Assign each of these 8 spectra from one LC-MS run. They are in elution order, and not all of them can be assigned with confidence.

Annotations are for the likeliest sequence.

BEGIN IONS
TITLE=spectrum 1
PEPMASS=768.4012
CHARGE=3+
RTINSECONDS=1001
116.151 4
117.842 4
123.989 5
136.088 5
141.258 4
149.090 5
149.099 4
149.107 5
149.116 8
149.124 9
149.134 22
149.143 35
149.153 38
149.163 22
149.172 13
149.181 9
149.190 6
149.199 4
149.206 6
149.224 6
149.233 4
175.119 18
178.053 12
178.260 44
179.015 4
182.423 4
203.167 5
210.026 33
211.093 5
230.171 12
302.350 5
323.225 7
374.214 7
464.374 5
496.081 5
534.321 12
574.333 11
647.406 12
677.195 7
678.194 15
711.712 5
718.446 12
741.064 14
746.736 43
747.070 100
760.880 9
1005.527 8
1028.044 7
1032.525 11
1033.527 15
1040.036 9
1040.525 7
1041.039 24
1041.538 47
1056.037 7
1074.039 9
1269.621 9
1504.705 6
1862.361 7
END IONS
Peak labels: 175.119 is y1; 374.214 is y3; 574.333 is y5; 534.321 is b2; 647.406 is b3; 718.446 is b4; 1056.037 is b16-NH3²⁺; 746.736 is prec-CH4SO³⁺; 747.070 is prec-CH4SO³⁺ M+1
Match: (tmtpro)-TQLAPHSEQM(ox)RESLAQR via the M+1 peak (0.50); or (tmtpro)-TQLAPH(ox)SEQMRESLAQR via the M+1 peak (0.05); or (tmtpro)-TQLAP(ox)HSEQMRESLAQR via the M+1 peak (0.05)

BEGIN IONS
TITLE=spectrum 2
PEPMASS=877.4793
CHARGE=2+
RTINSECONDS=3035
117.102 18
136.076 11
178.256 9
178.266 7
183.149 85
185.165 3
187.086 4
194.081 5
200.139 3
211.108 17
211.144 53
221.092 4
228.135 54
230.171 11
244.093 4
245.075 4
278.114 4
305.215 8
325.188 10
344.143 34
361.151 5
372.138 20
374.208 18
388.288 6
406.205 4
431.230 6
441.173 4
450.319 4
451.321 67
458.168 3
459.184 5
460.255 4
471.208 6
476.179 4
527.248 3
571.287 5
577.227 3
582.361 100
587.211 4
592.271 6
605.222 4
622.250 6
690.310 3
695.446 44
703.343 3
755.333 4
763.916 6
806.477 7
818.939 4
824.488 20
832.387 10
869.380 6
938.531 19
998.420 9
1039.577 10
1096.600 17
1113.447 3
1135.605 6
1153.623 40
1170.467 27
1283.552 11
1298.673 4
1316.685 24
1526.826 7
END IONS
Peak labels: 451.321 is y1; 582.361 is y2; 695.446 is y3; 824.488 is y4; 938.531 is y5; 1039.577 is y6; 1096.600 is y7; 1153.623 is y8; 1316.685 is y9; 1526.826 is y11; 763.916 is y11²⁺; 228.135 is b2; 325.188 is b3; 806.477 is y4-H2O; 1135.605 is y8-H2O; 1298.673 is y9-H2O; 818.939 is y12-H2O²⁺; 211.108 is b2-NH3; 200.139 is a2; 183.149 is internal PI-CO; 211.144 is internal PI; 221.092 is internal YG; 244.093 is internal NE; 278.114 is internal YGG; 374.208 is internal PIY; 431.230 is internal PIYG; 136.076 is Imm-Y; 305.215 is whole tag
Match: VQPIYGGTNEIMK(tmtpro) (0.99)
Chemical formula: C72[13C]7H129N17[15N]2O23S
Intensity explained: 71%
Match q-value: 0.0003

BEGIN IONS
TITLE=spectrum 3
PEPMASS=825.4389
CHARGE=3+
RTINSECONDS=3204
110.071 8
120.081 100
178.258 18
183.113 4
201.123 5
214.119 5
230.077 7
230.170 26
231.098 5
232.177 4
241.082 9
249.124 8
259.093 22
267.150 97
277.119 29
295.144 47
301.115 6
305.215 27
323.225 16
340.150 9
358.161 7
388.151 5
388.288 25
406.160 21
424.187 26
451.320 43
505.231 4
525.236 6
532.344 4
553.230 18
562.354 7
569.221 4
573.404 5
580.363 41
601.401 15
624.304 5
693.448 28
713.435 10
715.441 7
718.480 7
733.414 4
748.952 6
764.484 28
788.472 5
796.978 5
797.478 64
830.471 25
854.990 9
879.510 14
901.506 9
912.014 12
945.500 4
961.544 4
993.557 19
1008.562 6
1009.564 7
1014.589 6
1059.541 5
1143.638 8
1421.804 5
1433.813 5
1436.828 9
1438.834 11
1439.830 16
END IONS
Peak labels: 451.320 is y1; 580.363 is y2; 693.448 is y3; 764.484 is y4; 879.510 is y5; 993.557 is y6; 713.435 is y7²⁺; 748.952 is y8²⁺; 797.478 is y9²⁺; 854.990 is y10²⁺; 912.014 is y11²⁺; 961.544 is y12²⁺; 295.144 is b2; 424.187 is b3; 553.230 is b4; 562.354 is y2-H2O; 788.472 is y9-H2O²⁺; 267.150 is a2; 525.236 is a4; 214.119 is internal VN; 230.077 is internal ND; 231.098 is internal EE-CO; 241.082 is internal EE-H2O; 249.124 is internal FE-CO; 259.093 is internal EE; 277.119 is internal FE; 301.115 is internal NDA; 340.150 is internal EEV-H2O; 358.161 is internal EEV; 388.151 is internal FEE-H2O; 406.160 is internal FEE; 505.231 is internal FEEV; 601.401 is internal PAK(tmtpro); 715.441 is internal PAK(tmtpro)N; 733.414 is internal AK(tmtpro)ND; 830.471 is internal PAK(tmtpro)ND; 901.506 is internal PAK(tmtpro)NDA; 120.081 is Imm-F; 305.215 is whole tag
Match: FFEEVNDPAK(tmtpro)NDALEK(tmtpro) (0.99)
Chemical formula: C99[13C]14H174N22[15N]4O35
Intensity explained: 79%
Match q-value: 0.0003

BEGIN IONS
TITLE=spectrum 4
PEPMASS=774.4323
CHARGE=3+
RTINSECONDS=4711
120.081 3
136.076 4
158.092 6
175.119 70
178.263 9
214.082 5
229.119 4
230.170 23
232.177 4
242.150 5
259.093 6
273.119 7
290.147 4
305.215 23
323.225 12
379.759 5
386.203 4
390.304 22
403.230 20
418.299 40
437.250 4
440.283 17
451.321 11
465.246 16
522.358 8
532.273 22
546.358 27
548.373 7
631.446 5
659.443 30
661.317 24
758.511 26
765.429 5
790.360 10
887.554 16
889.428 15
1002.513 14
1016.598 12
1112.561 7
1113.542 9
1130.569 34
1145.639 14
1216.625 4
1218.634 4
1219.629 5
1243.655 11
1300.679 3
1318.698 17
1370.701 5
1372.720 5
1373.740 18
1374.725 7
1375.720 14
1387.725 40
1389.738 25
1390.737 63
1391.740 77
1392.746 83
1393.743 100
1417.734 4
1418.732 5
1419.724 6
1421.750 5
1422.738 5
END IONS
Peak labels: 175.119 is y1; 437.250 is y3; 242.150 is b2; 440.283 is b4; 532.273 is b9²⁺; 1219.629 is b11; 158.092 is y1-NH3; 136.076 is Imm-Y
Match: LQVVLEHM(ox)PVGPDAILRYVR (0.35)

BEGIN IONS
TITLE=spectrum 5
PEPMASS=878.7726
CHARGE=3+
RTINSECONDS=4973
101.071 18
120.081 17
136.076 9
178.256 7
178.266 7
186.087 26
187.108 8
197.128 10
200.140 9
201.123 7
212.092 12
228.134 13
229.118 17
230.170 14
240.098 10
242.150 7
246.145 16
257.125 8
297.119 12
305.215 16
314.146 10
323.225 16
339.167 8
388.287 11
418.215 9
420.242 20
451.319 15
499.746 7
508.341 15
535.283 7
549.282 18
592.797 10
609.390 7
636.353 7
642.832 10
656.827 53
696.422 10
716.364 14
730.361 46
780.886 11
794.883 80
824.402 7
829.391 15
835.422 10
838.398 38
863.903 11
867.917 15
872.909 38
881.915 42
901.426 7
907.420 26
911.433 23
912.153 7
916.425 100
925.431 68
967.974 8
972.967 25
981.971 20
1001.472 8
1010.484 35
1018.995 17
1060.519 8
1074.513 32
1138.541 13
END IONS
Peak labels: 246.145 is y2; 420.242 is b1; 835.422 is b5; 418.215 is b5²⁺; 499.746 is b6²⁺; 549.282 is b7²⁺; 592.797 is b8²⁺; 656.827 is b9²⁺; 730.361 is b10²⁺; 794.883 is b11²⁺; 838.398 is b12²⁺; 881.915 is b13²⁺; 925.431 is b14²⁺; 981.971 is b15²⁺; 1010.484 is b16²⁺; 1074.513 is b17²⁺; 1138.541 is b18²⁺; 228.134 is y2-H2O; 229.118 is y2-NH3; 829.391 is b12-H2O²⁺; 872.909 is b13-H2O²⁺; 916.425 is b14-H2O²⁺; 972.967 is b15-H2O²⁺; 1001.472 is b16-H2O²⁺; 186.087 is internal GQ; 187.108 is internal VS; 201.123 is internal SL; 242.150 is internal QL; 257.125 is internal QQ; 314.146 is internal GQQ; 101.071 is Imm-Q; 120.081 is Imm-F; 136.076 is Imm-Y; 305.215 is whole tag
Match: (tmtpro)-DSGRDYVSQFESSSLGQQLNL (0.99)
Chemical formula: C106[13C]7H177N29[15N]2O41
Intensity explained: 72%
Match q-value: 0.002
Termini: one end was not made by the enzyme

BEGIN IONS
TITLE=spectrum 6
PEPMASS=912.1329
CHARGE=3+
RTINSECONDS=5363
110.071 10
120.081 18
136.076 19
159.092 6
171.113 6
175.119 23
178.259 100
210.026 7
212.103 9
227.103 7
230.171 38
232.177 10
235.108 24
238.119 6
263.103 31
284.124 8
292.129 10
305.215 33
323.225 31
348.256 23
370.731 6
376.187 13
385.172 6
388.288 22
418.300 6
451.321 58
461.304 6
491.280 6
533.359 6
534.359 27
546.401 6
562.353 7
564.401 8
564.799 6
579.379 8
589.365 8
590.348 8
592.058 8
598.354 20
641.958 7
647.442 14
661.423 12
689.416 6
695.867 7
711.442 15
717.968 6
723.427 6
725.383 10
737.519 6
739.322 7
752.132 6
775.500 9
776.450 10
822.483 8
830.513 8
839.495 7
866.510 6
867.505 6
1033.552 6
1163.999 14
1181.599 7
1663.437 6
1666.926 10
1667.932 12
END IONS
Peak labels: 451.321 is y1; 598.354 is y2; 711.442 is y3; 839.495 is y4; 725.383 is y10²⁺; 263.103 is b2; 376.187 is b3; 534.359 is y2-CH4SO; 647.442 is y3-CH4SO; 775.500 is y4-CH4SO; 235.108 is a2; 284.124 is internal PEG; 292.129 is internal GAY; 385.172 is internal EGPT; 120.081 is Imm-F; 136.076 is Imm-Y; 305.215 is whole tag
Match: DFLLGAYQTEFPEGPTEQLM(ox)K(tmtpro) (0.90)
Chemical formula: C118[13C]7H189N25[15N]2O39S
Intensity explained: 37%
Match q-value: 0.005

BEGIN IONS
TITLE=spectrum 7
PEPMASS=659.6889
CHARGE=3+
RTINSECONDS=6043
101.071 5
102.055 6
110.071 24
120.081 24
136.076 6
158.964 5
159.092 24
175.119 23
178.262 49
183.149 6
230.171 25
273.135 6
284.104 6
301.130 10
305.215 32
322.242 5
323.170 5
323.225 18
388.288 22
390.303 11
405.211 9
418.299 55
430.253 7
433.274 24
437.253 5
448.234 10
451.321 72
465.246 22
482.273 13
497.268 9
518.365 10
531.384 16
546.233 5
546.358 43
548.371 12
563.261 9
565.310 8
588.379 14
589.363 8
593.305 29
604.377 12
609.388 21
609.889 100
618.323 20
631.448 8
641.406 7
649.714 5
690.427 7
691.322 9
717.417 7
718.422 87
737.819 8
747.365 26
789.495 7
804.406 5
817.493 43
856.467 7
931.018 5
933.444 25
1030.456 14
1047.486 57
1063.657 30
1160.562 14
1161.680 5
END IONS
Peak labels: 175.119 is y1; 405.211 is y3; 618.323 is y5; 747.365 is y6; 933.444 is y7; 1047.486 is y8; 1160.562 is y9; 418.299 is b1; 604.377 is b2; 718.422 is b3; 817.493 is b4; 1030.456 is y8-NH3; 390.303 is a1; 690.427 is a3; 789.495 is a4; 102.055 is Imm-E; 159.092 is Imm-W; 305.215 is whole tag
Match: (tmtpro)-IWNVINWENVTER (0.99)
Chemical formula: C84[13C]7H138N22[15N]2O25
Intensity explained: 39%
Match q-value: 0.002
Termini: one end was not made by the enzyme

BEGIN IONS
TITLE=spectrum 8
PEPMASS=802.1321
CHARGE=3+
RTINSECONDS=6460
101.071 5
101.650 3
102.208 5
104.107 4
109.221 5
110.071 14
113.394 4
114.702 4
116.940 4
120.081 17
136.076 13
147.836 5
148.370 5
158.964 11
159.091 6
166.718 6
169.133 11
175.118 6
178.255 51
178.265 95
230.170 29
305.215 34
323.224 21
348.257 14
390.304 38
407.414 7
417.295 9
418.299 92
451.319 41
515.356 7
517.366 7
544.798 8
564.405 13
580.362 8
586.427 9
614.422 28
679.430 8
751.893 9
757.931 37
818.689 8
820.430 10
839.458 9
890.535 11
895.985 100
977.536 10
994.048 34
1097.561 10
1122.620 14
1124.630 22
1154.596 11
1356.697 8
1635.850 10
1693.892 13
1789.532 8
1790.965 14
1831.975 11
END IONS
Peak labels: 451.319 is y1; 564.405 is y2; 890.535 is y4; 1693.892 is y11; 1790.965 is y12; 895.985 is y12²⁺; 994.048 is y14²⁺; 418.299 is b1; 515.356 is b2; 614.422 is b3; 1122.620 is y6-H2O; 390.304 is a1; 586.427 is a3; 101.071 is Imm-Q; 136.076 is Imm-Y; 305.215 is whole tag
Match: (tmtpro)-LPVPPLQQSLDYYLK(tmtpro) plus a sodium ion in place of a proton (+21.982 Da), site not determined (0.90)

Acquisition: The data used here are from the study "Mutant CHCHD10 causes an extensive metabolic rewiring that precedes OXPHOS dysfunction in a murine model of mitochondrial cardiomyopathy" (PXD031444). Source organism: Mus musculus. Sample conditions: material: heart. The proteins underwent trypsin digestion. The instrument in this experiment was Orbitrap Fusion Lumos; ions were fragmented by HCD.